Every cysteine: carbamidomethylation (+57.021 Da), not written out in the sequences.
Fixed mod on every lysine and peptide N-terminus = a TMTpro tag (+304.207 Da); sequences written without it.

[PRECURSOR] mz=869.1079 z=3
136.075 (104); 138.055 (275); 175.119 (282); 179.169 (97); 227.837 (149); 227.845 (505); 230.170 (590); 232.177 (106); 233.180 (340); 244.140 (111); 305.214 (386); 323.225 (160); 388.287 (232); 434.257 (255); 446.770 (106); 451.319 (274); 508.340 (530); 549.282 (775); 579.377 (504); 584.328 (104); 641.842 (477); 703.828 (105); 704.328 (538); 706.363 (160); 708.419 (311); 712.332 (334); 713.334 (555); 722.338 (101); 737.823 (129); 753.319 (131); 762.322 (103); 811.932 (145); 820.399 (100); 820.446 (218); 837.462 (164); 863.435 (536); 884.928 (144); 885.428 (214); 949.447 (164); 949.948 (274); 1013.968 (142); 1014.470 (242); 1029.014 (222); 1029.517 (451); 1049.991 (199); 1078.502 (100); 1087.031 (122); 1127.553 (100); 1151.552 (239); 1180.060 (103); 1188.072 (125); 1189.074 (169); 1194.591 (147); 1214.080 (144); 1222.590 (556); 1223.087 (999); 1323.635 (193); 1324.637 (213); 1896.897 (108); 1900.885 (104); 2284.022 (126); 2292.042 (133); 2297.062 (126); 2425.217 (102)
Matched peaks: whole tag at 305.214; b1 at 434.257; y1 at 451.319; y2 at 508.340; b2 at 549.282; y3 at 579.377; b5(2+) at 584.328; b6(2+) at 641.842; b7(2+) at 706.363; y4 at 708.419; b10(2+) at 820.399; y5 at 837.462; prec-NH3(3+) at 863.435; b11(2+) at 884.928; b11(2+) M+1 at 885.428; b12(2+) at 949.447; b12(2+) M+1 at 949.948; b13(2+) at 1013.968; b13(2+) M+1 at 1014.470; y14(2+) at 1029.014; y14(2+) M+1 at 1029.517; y9 at 1194.591; y10 at 1323.635; y10 M+1 at 1324.637
Assignment: EDGKEDEGGNEEEAGK
How sure: 0.99
Alternative assignments: n/a
Formula: C89[13C]21H176N22[15N]6O43 | Calculated mass: 2604.2973 Da | Mass error: +1.8 ppm | Backbone bonds with an ion: 11 of 15 | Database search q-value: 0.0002 | From protein: High mobility group nucleosome-binding domain-containing protein 5 (HMGN5, P82970)

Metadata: The specimen is from Homo sapiens. Experimental condition: method: TMTpro 18-plex, Orbitrap HCD MS2. The digesting enzyme was trypsin. Dissociation method: HCD.